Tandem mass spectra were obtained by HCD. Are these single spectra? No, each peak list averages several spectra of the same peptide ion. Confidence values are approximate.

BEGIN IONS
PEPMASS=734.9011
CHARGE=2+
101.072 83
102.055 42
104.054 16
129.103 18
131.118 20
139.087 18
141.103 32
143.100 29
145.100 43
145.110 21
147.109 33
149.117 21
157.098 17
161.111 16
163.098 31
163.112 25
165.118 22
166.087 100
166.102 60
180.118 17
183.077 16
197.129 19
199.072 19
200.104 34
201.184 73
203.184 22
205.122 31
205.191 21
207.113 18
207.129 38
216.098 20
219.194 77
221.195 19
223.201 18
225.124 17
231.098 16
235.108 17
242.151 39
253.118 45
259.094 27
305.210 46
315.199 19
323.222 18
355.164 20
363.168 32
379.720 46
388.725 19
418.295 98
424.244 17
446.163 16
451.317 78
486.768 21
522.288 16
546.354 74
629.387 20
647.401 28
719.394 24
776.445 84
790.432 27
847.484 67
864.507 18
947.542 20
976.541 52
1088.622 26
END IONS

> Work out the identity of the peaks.
immonium Q (101.07) | immonium E (102.06) | y1 (166.09) | y2-H2O (235.11) | y2 (253.12) | cleaved tag (305.21) | y3-H2O (363.17) | b1 (418.30) | b2 (546.35) | b3-H2O (629.39) | b3 (647.40) | b4 (776.45) | b5 (847.48) | b7 (1088.62)

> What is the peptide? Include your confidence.
[+304.2054]-LQTEAQLQSF (very strong)

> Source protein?
Endolytic peptidoglycan transglycosylase RlpA (rlpA, P10100), residues 348 to 357.